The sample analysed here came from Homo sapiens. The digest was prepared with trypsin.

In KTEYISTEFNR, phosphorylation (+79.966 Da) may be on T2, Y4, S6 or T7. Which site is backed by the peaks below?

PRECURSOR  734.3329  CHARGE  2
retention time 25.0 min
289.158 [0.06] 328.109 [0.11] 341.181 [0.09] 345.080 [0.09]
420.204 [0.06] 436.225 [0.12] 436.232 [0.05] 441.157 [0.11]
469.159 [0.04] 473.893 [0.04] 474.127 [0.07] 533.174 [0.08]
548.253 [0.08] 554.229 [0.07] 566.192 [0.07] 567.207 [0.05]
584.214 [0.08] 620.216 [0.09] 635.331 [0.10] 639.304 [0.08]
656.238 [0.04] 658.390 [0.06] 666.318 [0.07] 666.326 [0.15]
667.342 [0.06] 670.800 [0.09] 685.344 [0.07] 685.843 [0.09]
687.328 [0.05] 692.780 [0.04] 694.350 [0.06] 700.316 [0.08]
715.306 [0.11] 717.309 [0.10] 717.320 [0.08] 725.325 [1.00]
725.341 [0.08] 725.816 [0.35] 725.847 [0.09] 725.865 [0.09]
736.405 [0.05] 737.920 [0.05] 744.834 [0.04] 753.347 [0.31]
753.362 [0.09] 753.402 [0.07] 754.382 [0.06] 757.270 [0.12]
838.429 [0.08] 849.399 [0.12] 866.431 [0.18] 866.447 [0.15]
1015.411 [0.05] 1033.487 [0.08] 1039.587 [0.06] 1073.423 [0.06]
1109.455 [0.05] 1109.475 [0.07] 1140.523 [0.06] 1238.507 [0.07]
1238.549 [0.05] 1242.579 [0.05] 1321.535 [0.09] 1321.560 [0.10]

The modification lies on Y4, hence KTEY(ph)ISTEFNR. Evidence: y8 at 1109.475 and y9 at 1238.507. Fits Y4. Does not fit T2. The observation of b5 at 715.306, y6 at 753.347 and y7 at 866.431 is consistent with Y4 and inconsistent with S6. b5 at 715.306, y6 at 753.347 and y7 at 866.431 can be matched with the modification on Y4, but not with it on T7.

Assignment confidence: very strong
Fragment matches:
y2 289.158
y3 436.232
y5 666.318
y6 753.347
y7 866.431
y8 1109.475
y9 1238.507
b5 715.306
y4-NH3 548.253
y7-NH3 849.399
y10-H2O 1321.535
b3-H2O 341.181
b4-H2O 584.214
b8-NH3 1015.411
precursor-H3PO4^2 685.344
precursor-H2O^2 725.325
precursor-NH3^2 725.816
internal TEY(ph) 474.127
precursor-H3PO4^2 13C 685.843